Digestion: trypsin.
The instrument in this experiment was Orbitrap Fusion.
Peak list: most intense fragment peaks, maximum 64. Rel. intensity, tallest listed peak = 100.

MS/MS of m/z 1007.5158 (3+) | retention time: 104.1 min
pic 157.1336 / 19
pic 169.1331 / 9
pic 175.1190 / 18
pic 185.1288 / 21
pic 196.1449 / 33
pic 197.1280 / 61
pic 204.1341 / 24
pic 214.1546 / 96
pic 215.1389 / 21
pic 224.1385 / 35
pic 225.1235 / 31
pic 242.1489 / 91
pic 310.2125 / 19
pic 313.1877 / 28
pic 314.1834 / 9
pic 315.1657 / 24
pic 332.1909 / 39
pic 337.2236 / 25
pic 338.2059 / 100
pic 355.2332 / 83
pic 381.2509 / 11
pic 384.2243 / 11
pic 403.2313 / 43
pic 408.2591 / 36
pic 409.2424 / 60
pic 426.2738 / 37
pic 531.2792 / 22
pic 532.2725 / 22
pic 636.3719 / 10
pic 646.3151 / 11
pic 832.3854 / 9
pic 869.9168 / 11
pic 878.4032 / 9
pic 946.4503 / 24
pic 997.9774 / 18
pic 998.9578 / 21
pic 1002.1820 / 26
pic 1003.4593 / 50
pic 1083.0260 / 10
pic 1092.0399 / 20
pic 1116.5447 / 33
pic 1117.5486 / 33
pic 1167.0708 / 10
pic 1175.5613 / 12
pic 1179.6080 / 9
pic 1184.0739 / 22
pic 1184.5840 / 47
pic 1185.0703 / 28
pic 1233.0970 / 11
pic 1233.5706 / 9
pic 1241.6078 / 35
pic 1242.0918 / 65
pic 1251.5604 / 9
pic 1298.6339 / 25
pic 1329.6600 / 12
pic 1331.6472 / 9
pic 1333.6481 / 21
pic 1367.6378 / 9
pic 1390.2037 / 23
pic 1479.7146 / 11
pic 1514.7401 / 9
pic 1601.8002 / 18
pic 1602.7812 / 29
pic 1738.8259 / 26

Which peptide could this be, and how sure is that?
  QLLAIDGQGTTAIHSGQNVLGNWNEAQGK (fairly high, 90%)

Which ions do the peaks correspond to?
157.1336,int. LA-CO
185.1288,int. LA
204.1341,y2
214.1546,a2
224.1385,b2-H2O
225.1235,b2-NH3
242.1489,b2
314.1834,y3-H2O
315.1657,y3-NH3
332.1909,y3
337.2236,b3-H2O
338.2059,b3-NH3
355.2332,b3
384.2243,int. NVLG
403.2313,y4
408.2591,b4-H2O
409.2424,b4-NH3
426.2738,b4
532.2725,y5
636.3719,b6-H2O
646.3151,y6
832.3854,y7
869.9168,y16++
946.4503,y8
1003.4593,y9
1083.0260,y21-NH3++
1116.5447,y10
1117.5486,y10 M+1
1175.5613,y23-NH3++
1179.6080,b23-NH3++
1184.0739,y23++
1184.5840,y23++ M+1
1233.0970,y24-NH3++
1241.6078,y24++
1329.6600,y12
1333.6481,y26++
1390.2037,y27++
1514.7401,y14
1738.8259,y16

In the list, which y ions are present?
y2, y3, y4, y5, y6, y7, y8, y9, y10, y12, y14, y16, y23, y24, y26 and y27.